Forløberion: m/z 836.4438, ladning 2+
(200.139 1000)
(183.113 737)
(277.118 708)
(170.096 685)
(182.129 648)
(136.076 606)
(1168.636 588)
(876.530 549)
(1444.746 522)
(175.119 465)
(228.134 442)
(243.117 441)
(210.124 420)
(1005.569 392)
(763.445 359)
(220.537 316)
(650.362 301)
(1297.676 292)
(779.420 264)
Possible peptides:
- QVFEYELLSQFLR (99%)
Elemental formula: C79H118N18O22
Mass error: +3.7 ppm
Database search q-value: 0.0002
From protein: Myocilin (MYOC, F6QKR7)
Position in protein: 283-295
Protein's organism: Equus caballus
Fragment assignments: 136.076 [imm. Y] | 175.119 [y1] | 200.139 [a2] | 210.124 [b2-H2O] | 228.134 [b2] | 277.118 [internal-FE] | 650.362 [y5] | 763.445 [y6] | 876.530 [y7] | 1005.569 [y8] | 1168.636 [y9] | 1297.676 [y10] | 1444.746 [y11]

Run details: Source organism: Equus caballus. The proteins had been digested by trypsin. Acquired on Q Exactive.